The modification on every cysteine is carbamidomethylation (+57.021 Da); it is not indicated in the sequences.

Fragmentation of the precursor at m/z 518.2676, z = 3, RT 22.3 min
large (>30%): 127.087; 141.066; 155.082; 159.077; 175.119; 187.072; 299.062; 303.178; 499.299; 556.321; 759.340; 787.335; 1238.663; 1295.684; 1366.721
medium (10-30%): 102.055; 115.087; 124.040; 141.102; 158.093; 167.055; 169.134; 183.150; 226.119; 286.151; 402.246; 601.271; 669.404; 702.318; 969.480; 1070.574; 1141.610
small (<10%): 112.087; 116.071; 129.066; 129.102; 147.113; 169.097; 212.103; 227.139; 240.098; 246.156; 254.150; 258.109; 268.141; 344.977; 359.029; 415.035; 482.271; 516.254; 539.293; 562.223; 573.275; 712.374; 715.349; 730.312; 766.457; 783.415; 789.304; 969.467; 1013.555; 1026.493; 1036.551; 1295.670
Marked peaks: no ion series assigned
Candidate peptides: unknown

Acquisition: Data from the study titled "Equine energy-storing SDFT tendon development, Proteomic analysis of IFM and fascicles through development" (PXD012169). The sample is from Equus caballus. Sample conditions: material: superficial digital flexor tendon fascicles; time: 1-2 years. Protein digestion was performed with trypsin. MS/MS acquired on Q Exactive.